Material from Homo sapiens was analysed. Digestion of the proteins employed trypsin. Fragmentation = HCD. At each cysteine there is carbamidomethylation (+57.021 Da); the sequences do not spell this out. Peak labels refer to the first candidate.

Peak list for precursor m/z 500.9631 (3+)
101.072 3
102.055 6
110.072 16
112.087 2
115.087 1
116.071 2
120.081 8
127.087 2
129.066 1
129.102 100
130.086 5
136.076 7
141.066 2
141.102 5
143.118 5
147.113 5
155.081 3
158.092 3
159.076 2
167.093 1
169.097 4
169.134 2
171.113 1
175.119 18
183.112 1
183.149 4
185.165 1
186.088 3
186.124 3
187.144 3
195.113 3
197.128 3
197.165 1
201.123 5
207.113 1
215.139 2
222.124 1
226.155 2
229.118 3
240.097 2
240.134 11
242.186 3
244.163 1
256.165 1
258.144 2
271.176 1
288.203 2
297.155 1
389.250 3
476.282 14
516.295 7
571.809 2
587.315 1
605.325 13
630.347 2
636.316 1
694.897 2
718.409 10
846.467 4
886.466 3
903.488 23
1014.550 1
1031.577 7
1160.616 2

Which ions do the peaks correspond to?
mz,ion
101.072,Q immonium
102.055,E immonium
112.087,R-17 immonium
158.092,y1-17
175.119,y1
186.124,y3-18^2
242.186,b2
271.176,y2-17
288.203,y2
389.250,y3
476.282,y4
516.295,y9^2
571.809,y10-18^2
587.315,y5-18
605.325,y5
630.347,y11^2
718.409,y6
846.467,y7
886.466,y8-17
903.488,y8
1014.550,y9-17
1031.577,y9
1160.616,y10

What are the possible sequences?
IKVEKGQLESTLR
Match confidence: 98%

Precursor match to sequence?
Compared with the calculated m/z (500.9630), the error amounts to +0.2 ppm.

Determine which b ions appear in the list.
b2.